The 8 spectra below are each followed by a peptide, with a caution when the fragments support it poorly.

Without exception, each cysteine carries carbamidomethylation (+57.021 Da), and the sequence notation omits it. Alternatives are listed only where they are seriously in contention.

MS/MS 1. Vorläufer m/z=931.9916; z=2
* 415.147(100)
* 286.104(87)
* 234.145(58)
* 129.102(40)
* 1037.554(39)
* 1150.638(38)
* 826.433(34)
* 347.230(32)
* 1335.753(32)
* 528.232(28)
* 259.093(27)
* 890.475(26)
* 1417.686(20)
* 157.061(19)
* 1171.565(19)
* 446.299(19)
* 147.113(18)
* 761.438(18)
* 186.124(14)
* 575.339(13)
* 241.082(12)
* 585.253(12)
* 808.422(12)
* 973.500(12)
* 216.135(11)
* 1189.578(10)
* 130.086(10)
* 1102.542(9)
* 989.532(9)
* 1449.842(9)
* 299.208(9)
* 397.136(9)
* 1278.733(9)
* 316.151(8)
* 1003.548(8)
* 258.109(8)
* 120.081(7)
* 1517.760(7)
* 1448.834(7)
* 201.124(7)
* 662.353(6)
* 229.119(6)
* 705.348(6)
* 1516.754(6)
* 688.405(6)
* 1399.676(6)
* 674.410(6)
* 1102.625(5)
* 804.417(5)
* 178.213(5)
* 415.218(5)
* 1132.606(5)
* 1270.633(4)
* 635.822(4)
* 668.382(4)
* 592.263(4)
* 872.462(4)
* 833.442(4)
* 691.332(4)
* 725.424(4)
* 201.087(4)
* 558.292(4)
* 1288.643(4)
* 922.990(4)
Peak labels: none made
Match: not identified
Measured neutral mass: 1861.969 Da

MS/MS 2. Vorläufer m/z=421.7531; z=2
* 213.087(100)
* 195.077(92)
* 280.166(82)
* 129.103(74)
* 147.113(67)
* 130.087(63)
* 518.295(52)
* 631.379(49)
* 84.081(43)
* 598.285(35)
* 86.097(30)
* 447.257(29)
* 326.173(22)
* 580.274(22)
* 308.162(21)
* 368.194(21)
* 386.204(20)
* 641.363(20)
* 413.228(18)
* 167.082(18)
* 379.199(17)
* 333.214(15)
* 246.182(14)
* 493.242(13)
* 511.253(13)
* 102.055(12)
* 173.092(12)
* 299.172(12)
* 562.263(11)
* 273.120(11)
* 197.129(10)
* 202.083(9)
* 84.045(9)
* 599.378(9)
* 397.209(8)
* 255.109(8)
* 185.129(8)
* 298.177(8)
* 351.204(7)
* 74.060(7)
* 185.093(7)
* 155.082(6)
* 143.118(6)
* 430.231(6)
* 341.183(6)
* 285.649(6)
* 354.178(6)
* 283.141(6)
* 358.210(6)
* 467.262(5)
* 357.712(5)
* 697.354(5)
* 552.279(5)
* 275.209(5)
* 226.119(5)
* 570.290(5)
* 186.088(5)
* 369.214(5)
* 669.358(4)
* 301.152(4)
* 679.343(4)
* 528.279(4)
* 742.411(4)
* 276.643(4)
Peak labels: none made
Match: unassigned
Measured neutral mass: 841.492 Da

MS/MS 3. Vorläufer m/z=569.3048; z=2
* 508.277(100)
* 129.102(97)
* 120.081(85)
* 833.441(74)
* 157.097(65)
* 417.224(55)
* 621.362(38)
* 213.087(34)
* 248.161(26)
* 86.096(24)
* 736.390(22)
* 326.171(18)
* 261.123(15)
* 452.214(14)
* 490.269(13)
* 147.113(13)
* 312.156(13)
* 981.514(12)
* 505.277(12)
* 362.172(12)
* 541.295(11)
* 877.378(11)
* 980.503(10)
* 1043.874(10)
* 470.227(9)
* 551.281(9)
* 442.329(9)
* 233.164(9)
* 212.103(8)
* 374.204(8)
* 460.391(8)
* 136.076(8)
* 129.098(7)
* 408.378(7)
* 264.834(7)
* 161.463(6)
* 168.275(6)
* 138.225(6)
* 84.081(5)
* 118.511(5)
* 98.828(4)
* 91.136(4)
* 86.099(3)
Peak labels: 508.277 y4; 129.102 y1-H2O; 120.081 immonium F; 833.441 y7; 417.224 y7^2; 621.362 y5; 213.087 internal PD; 248.161 y2; 86.096 immonium L/I; 736.390 y6; 326.171 internal PDI; 261.123 internal PY; 490.269 y4-H2O; 147.113 y1; 981.514 y8 M+1; 362.172 internal PYT; 980.503 y8; 374.204 internal IPY; 136.076 immonium Y; 84.081 immonium K-NH3
Match: (+42.01)-IFPDIPYTK picked at isotope +2
Probability correct: 90%
Backbone bonds with an ion: 7 of 8; Measured neutral mass: 1136.595 Da (M+2 peak); Order taken from the database: P6-Y7

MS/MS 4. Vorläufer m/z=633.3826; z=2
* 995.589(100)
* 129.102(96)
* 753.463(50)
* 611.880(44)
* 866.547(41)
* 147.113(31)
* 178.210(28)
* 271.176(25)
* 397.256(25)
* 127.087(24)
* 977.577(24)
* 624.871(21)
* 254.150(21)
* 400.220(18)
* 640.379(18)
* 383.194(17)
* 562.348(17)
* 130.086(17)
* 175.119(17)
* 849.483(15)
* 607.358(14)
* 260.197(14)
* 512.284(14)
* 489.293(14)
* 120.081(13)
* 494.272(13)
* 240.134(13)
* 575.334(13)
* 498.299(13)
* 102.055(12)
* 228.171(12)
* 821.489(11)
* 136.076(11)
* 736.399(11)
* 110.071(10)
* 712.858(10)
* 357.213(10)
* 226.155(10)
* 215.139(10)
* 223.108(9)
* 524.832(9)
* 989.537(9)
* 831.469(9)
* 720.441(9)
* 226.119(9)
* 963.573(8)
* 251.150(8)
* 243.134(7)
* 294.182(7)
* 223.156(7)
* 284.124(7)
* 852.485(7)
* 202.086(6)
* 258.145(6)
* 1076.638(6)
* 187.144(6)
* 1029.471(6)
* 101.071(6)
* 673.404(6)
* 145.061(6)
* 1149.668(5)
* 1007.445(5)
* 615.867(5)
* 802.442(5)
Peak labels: 995.589 y8; 129.102 y1-H2O; 866.547 y7; 147.113 y1; 397.256 y3; 977.577 y8-H2O; 640.379 y5; 562.348 y9^2; 130.086 y1-NH3; 260.197 y2; 512.284 y4; 489.293 y8-H2O^2; 494.272 y4-H2O; 498.299 y8^2; 102.055 immonium E; 110.071 immonium H; 357.213 internal LKD
Match: (+42.01)-VKEILKDHIK picked at isotope +1
Probability correct: 90%
Backbone bonds with an ion: 8 of 9; Measured neutral mass: 1264.751 Da (M+1 peak); Order taken from the database: none

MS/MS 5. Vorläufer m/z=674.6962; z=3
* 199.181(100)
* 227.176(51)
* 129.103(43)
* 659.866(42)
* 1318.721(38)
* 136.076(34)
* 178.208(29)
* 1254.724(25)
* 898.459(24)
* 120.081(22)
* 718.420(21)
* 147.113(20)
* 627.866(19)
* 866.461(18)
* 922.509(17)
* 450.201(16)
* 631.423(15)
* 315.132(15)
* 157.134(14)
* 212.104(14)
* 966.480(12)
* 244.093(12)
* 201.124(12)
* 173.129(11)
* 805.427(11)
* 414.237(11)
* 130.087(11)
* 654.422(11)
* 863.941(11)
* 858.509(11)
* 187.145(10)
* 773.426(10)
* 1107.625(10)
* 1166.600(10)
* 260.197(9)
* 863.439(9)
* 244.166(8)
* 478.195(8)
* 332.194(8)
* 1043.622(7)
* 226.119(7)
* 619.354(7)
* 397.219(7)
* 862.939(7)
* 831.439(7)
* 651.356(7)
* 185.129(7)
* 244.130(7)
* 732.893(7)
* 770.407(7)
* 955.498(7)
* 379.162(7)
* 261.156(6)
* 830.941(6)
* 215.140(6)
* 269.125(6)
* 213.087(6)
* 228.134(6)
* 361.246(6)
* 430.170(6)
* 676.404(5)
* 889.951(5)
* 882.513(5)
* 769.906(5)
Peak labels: 199.181 a2; 227.176 b2; 129.103 y1-H2O; 659.866 y12^2; 1318.721 y12; 136.076 immonium Y; 1254.724 y12-CH4SO; 898.459 y17^2; 120.081 immonium F; 718.420 y6; 147.113 y1; 627.866 y12-CH4SO^2; 866.461 y17-CH4SO^2; 922.509 y8; 315.132 internal ADAG; 157.134 internal LA-CO; 212.104 internal PN; 244.093 internal DAG; 805.427 y15^2; 130.087 y1-NH3; 654.422 y6-CH4SO; 863.941 y16^2 M+2; 858.509 y8-CH4SO; 187.145 internal LT-CO; 773.426 y15-CH4SO^2; 1107.625 y10; 260.197 y2; 863.439 y16^2 M+1; 1043.622 y10-CH4SO; 397.219 internal PNGK; 862.939 y16^2; 831.439 y16-CH4SO^2 M+1; 651.356 y12-NH3^2; 185.129 internal LA; 770.407 y14^2 M+1; 830.941 y16-CH4SO^2; 215.140 internal LT; 269.125 internal PNG; 361.246 y3; 889.951 y17-NH3^2; 769.906 y14^2
Match: LLADAGYPNGKGFPM(+15.99)LTLK
Probability correct: 99%
Precursor mass error: +0.6 ppm; Backbone bonds with an ion: 11 of 18; Measured neutral mass: 2021.067 Da; Order taken from the database: G6-Y7, P8-N9, G10-K11, G12-F13, P14-L16

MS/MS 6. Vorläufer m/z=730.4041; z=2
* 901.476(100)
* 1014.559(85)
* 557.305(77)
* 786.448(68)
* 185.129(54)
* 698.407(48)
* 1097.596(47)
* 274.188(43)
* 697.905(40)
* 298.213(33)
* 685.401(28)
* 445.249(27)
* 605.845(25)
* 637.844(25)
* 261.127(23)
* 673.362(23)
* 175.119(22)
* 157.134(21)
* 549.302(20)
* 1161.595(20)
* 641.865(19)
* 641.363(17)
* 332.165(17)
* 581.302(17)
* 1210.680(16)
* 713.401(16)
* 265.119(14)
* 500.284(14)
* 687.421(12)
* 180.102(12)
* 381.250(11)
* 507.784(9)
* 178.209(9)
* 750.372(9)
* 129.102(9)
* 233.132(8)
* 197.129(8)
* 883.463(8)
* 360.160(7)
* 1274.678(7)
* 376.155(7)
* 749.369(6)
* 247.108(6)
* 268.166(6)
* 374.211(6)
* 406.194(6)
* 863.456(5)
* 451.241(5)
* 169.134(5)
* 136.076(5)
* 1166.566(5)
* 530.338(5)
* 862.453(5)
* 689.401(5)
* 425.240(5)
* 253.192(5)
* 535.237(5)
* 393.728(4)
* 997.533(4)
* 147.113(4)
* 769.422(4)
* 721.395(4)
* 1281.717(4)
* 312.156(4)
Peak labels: 901.476 y8; 1014.559 y9; 557.305 y5; 786.448 y7; 185.129 b2; 698.407 prec-CH4SO^2 M+1; 1097.596 y10-CH4SO; 274.188 y2; 697.905 prec-CH4SO^2; 298.213 b3; 685.401 y6; 445.249 b4; 605.845 y11-CH4SO^2; 637.844 y11^2; 261.127 internal LM(+15.99); 673.362 b6; 175.119 y1; 157.134 a2; 549.302 y10-CH4SO^2; 1161.595 y10; 332.165 internal ALM(+15.99); 581.302 y10^2; 1210.680 y11-CH4SO; 500.284 y4; 381.250 b4-CH4SO; 507.784 y9^2; 233.132 internal LM(+15.99)-CO; 883.463 y8-H2O; 1274.678 y11; 376.155 internal M(+15.99)ID; 374.211 internal LM(+15.99)I; 451.241 y8^2; 393.728 y7^2; 997.533 y9-NH3; 769.422 y7-NH3; 721.395 prec-NH3^2; 1281.717 y12-CH4SO
Match: IALM(+15.99)IDTKGPEVR picked at isotope +1
Probability correct: 99%
Backbone bonds with an ion: 10 of 12; Measured neutral mass: 1458.794 Da (M+1 peak); Order taken from the database: I1-A2, P10-E11

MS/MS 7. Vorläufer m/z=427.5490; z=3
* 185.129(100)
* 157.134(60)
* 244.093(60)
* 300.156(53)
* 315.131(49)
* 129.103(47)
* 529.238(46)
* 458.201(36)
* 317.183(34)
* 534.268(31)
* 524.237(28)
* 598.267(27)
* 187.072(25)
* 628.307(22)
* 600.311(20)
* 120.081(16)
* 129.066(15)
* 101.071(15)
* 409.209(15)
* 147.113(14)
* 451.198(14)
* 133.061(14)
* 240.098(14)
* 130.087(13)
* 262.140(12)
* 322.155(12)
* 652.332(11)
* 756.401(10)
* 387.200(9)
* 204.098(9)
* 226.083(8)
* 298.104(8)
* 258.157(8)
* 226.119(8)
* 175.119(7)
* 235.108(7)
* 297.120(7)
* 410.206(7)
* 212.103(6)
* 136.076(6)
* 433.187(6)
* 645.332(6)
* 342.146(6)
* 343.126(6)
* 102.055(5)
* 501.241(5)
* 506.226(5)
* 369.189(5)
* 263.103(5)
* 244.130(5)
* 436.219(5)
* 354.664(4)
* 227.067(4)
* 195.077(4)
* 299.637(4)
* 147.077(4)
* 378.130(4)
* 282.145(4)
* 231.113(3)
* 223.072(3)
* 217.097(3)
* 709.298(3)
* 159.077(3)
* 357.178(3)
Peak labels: 244.093 internal GDA; 129.103 y1-H2O; 529.238 b5; 458.201 b4; 524.237 y4; 628.307 b6; 600.311 a6; 120.081 immonium F; 409.209 y3; 147.113 y1; 130.087 y1-NH3; 262.140 y2; 652.332 y5; 756.401 b7; 258.157 a2; 410.206 y3 M+1; 102.055 a1; 501.241 b9-NH3^2; 506.226 y4-H2O; 244.130 y2-H2O; 436.219 b8^2; 378.130 internal N(+0.98)FD
Match: ERGDAVKN(+0.98)FDK picked at isotope +1
Probability correct: 99%
Backbone bonds with an ion: 7 of 10; Measured neutral mass: 1279.625 Da (M+1 peak); Order taken from the database: E1-D4

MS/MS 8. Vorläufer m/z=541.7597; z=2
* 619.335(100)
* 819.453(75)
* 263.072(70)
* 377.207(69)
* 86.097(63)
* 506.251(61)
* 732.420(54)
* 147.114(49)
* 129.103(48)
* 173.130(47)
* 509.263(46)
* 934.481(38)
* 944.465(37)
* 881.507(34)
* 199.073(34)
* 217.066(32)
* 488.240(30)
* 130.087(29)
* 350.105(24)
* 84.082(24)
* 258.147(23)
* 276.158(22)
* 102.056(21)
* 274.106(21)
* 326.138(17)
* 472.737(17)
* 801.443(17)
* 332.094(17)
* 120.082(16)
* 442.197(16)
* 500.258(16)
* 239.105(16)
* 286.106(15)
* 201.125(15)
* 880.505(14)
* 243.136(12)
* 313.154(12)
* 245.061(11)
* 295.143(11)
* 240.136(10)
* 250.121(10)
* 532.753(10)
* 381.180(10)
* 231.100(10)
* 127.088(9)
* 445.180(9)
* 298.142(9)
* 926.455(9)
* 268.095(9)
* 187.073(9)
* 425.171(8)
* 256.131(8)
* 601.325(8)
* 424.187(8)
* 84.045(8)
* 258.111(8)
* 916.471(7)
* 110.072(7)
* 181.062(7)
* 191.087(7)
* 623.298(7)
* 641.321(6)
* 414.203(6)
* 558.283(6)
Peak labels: 619.335 y5; 819.453 y7; 263.072 b2; 377.207 y3; 86.097 immonium L/I; 506.251 y4; 732.420 y6; 147.114 y1; 129.103 y1-H2O; 173.130 internal SL-CO; 509.263 prec-CH4SO^2; 934.481 y8; 199.073 b2-CH4SO; 488.240 y4-H2O; 130.087 y1-NH3; 350.105 b3; 84.082 immonium K-NH3; 258.147 y2-H2O; 276.158 y2; 102.056 immonium E; 801.443 y7-H2O; 332.094 b3-H2O; 286.106 b3-CH4SO; 201.125 internal SL; 243.136 internal LE; 245.061 b2-H2O; 532.753 prec-NH3^2; 231.100 internal ET; 445.180 b4-H2O; 601.325 y5-H2O; 84.045 immonium E-H2O; 916.471 y8-H2O; 641.321 b6-CH4SO
Match: M(+15.99)DSLLETEK picked at isotope +1
Probability correct: 99%
Backbone bonds with an ion: 8 of 8; Measured neutral mass: 1081.505 Da (M+1 peak); Order taken from the database: none

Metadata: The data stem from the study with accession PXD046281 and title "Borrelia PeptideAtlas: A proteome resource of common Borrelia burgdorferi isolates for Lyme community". Sample source (organism): Borreliella burgdorferi.